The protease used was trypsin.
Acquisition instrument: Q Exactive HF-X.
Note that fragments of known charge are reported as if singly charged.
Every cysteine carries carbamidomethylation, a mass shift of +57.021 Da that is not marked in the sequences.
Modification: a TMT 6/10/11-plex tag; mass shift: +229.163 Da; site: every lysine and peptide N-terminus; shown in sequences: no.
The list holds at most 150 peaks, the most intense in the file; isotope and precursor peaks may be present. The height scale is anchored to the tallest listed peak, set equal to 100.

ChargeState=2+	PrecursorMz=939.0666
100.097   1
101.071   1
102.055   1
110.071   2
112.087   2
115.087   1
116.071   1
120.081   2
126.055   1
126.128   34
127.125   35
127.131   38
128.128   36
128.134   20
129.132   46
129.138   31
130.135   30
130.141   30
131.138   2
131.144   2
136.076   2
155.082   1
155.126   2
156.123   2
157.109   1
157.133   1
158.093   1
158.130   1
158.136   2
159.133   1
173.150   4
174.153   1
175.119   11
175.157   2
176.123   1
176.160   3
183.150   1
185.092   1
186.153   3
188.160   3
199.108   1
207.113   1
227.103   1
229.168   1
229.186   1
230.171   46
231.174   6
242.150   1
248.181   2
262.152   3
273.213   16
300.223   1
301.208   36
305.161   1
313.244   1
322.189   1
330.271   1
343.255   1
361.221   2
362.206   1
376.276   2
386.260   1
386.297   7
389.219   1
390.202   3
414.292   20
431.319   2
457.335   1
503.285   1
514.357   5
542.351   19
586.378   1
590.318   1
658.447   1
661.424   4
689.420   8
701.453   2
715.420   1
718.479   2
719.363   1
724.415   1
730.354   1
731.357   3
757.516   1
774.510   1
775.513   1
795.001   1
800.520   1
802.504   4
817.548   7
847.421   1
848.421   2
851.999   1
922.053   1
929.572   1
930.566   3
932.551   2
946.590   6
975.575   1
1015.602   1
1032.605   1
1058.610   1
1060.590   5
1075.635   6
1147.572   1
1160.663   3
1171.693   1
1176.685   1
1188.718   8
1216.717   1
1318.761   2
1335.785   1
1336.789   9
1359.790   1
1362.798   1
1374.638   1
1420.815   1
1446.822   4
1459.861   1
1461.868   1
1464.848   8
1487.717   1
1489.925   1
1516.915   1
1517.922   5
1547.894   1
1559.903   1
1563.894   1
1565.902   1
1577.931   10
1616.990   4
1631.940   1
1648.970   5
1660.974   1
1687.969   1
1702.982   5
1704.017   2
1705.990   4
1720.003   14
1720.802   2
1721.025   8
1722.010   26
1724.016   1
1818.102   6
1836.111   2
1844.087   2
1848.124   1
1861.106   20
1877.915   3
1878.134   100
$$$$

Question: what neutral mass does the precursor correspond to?
Subtract 1.00728 from the m/z and multiply the result by 2: 1876.119 Da.

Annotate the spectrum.
101.071,imm. Q
102.055,imm. E
112.087,imm. R-NH3
120.081,imm. F
126.128,tag reporter
127.125,tag reporter
127.131,tag reporter
128.128,tag reporter
128.134,tag reporter
129.132,tag reporter
129.138,tag reporter
130.135,tag reporter
130.141,tag reporter
131.138,tag reporter
131.144,tag reporter
157.109,y1-H2O
158.093,y1-NH3
175.119,y1
176.123,y1 M+1
230.171,whole tag
231.174,whole tag M+1
262.152,y2
273.213,a1
301.208,b1
361.221,y3
386.297,a2
389.219,internal LQF
390.202,internal FLE
414.292,b2
514.357,a3
542.351,b3
586.378,internal EVK
661.424,a4
689.420,b4
701.453,y4-NH3
715.420,internal EEVK
718.479,y4
774.510,a5
800.520,y5-NH3
802.504,b5
817.548,y5
929.572,y6-NH3
946.590,y6
1058.610,y7-NH3
1060.590,b7
1075.635,y7
1171.693,y8-NH3
1188.718,y8
1318.761,y9-NH3
1335.785,y9
1446.822,y10-NH3
1516.915,b9
1559.903,y11-NH3

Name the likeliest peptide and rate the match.
* ALQFLEEVKVSR (0.99)

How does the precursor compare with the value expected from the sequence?
Referenced to the computed m/z of 939.0667, the error is -0.1 ppm.

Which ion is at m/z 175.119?
The peak at m/z 175.119 belongs to y1, i.e. the last residue (R), charge 1+.